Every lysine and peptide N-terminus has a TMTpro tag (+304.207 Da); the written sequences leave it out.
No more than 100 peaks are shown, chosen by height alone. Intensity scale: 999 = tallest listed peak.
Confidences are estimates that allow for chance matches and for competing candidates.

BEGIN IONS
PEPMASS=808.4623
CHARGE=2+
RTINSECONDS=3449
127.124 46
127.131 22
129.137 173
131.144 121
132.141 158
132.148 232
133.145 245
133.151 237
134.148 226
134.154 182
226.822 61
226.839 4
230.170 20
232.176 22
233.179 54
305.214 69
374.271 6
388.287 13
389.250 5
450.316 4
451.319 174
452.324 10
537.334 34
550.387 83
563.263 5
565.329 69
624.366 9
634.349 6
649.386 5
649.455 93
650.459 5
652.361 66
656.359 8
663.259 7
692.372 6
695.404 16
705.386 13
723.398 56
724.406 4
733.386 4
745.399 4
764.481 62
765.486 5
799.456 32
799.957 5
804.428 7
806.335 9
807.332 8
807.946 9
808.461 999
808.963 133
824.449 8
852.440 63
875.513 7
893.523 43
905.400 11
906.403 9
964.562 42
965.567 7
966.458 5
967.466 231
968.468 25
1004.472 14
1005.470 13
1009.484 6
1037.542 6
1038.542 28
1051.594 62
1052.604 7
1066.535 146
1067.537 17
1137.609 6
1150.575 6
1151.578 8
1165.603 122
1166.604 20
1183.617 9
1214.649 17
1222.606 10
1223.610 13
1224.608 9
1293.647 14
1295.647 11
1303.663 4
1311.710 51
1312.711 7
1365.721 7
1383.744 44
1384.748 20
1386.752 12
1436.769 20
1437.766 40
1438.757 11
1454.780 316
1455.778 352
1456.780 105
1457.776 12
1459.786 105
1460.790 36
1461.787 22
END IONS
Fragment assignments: 808.461 -> p^2, 133.145 -> tag reporter, 133.151 -> tag reporter, 132.148 -> tag reporter, 967.466 -> b6, 134.148 -> tag reporter, 134.154 -> tag reporter, 451.319 -> y1, 129.137 -> tag reporter, 132.141 -> tag reporter, 1066.535 -> b7, 808.963 -> p^2+i, 1165.603 -> b8, 131.144 -> tag reporter, 649.455 -> y3, 550.387 -> y2, 565.329 -> b2, 305.214 -> tag ion, 652.361 -> b3, 852.440 -> b5, 764.481 -> y4, 1051.594 -> y7, 723.398 -> b4, 127.124 -> tag reporter, 893.523 -> y5, 964.562 -> y6, 537.334 -> a2, 799.456 -> p-H2O^2, 1038.542 -> a7, 968.468 -> b6+i, 127.131 -> tag reporter, 1166.604 -> b8+i, 1214.649 -> y8, 1067.537 -> b7+i, 695.404 -> a4, 705.386 -> b4-H2O, 452.324 -> y1+i, 624.366 -> a3, 824.449 -> a5, 1052.604 -> y7+i, 875.513 -> y5-H2O, 965.567 -> y6+i, 374.271 -> a1, 1137.609 -> a8, 634.349 -> b3-H2O, 650.459 -> y3+i, 765.486 -> y4+i, 799.957 -> p-H2O^2+i, 724.406 -> b4+i
Candidate sequences: {"PYSAEDVVK": "high"}
PTMs: only the fixed ones; Elemental formula: C61[13C]14H120N12[15N]4O22; Calculated mass: 1614.9114 Da; Share of listed intensity explained: 74%; Bonds covered: 8 of 8; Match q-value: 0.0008; Neutral mass: 1614.910 Da

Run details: The digestion used trypsin. Instrument | Orbitrap Fusion Lumos.